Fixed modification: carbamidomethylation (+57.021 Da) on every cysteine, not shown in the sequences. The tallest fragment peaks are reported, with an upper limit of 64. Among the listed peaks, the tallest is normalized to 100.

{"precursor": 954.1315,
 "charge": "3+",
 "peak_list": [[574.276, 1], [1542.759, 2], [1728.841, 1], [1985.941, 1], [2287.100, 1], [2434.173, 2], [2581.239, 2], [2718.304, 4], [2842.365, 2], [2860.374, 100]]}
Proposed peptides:
- AAHFFSTLQEWPQTHQASISYTGPR 90%
Modified residues: none | Chemical formula: C130H186N36O38 | Explained intensity: 98% | Cleavages seen: 7 of 24 | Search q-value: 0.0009 | Source protein: Acylglycerol kinase, mitochondrial (Agk, Q9ESW4) | Neutral mass: 2859.373 Da | Stretches of unproven order: S6-L8, Q9-E10, P12-R25
Fragment ions: y14 1542.759, y15 1728.841, y17 1985.941, y20 2287.100, y21 2434.173, y22 2581.239, y23 2718.304, b5 574.276, p 2860.374

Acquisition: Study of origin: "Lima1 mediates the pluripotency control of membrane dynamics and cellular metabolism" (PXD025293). Species of origin: Mus musculus. Conditions of this sample: treatment: proximity-dependent biotinylation of Lima1 interactors; extract: anti-biotin antibody enrichment of biotinylated peptides. Peptides were generated by digestion with trypsin. Measurements were performed with timsTOF Pro as the instrument. The peak lists were processed by MaxQuant, which moves fragments of known charge to their 1+ m/z.